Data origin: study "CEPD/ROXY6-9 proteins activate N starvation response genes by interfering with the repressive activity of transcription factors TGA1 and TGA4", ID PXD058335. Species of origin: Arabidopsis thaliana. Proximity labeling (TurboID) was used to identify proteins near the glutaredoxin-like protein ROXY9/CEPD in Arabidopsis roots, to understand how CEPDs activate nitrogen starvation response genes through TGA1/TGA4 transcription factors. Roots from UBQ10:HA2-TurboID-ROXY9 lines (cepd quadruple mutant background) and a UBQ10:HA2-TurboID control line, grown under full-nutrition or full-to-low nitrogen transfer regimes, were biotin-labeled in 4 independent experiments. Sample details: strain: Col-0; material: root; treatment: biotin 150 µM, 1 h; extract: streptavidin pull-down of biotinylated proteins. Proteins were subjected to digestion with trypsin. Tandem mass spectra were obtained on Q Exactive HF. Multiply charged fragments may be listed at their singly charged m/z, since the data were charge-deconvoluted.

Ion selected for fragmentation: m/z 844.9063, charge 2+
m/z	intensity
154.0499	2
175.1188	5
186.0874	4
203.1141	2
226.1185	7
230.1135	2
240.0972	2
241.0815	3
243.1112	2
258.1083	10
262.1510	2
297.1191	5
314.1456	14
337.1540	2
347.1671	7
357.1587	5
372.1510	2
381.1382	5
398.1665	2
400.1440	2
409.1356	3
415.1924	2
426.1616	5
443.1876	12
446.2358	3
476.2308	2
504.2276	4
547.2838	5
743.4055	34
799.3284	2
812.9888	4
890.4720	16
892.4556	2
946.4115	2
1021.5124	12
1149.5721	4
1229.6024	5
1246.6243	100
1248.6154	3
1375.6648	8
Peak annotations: y1 +R at 175.1188, y3 +GD at 347.1671, y4 +V at 446.2358, y5 +T at 547.2838, y7 +PV at 743.4055, y8 +F at 890.4720, y9 +M at 1021.5124, y10 +Q at 1149.5721, y11 +P at 1246.6243, y12 +E at 1375.6648, b2 +AN at 186.0874, b3 +Q at 314.1456, b4 +E at 443.1876, b8 at 946.4115, y11-NH3 at 1229.6024, b3-NH3 at 297.1191, b4-NH3 at 426.1616, a4 at 415.1924, int. PQ at 226.1185, int. QE-CO at 230.1135, int. QE-H2O at 240.0972, int. QE at 258.1083, int. PQM at 357.1587, int. NQE at 372.1510, int. PQMF at 504.2276
Putative peptide: ANQEPQMFPVTVGDR
Probability correct: 99%
Modifications: none | Formula: C72H113N21O24S | Mass error: -0.4 ppm | Cleavages seen: 11 of 14 | Order not fixed by the main ion series: A1-N2, P9-V10, G13-D14